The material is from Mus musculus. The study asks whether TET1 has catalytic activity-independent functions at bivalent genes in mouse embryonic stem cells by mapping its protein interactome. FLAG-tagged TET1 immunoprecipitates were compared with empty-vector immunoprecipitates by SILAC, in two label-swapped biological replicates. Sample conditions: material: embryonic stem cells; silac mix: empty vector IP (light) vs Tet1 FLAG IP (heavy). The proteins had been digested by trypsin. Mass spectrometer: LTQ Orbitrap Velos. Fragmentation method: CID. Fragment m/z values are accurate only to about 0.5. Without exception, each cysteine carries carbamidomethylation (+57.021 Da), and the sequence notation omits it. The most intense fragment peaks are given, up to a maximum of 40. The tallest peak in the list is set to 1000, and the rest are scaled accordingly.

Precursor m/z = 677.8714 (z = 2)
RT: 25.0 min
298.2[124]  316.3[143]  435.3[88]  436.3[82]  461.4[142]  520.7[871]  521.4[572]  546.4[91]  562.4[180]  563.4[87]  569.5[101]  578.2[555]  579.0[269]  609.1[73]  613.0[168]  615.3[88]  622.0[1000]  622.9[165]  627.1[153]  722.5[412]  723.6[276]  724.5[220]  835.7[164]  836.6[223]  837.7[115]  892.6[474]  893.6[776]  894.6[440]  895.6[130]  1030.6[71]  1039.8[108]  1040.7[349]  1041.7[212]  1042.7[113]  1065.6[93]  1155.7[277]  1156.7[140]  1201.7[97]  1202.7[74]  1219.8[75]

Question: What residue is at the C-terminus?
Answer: Lysine (K).

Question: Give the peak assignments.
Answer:
461.4 y4
562.4 y5
722.5 y6
835.7 y7
892.6 y8
1039.8 y9
520.7 y9(2+)
578.2 y10(2+)
316.3 b3
298.2 b3-H2O
435.3 a4
563.4 y5 iso1

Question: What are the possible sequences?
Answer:
1. LSDFGLCTGLK[+8.0142]K[+8.0142], probability 99%

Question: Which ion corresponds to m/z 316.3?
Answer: Ion b3 is the peak at m/z 316.3: the first 3 residues (LSD), charge 1+.

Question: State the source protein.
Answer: Serine/threonine-protein kinase 38 (Stk38, Q91VJ4), residues 228 to 239 (not unique: other genes encoding it, 1).

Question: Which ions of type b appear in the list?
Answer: b3.

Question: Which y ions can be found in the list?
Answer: y4, y5, y6, y7, y8, y9 and y10.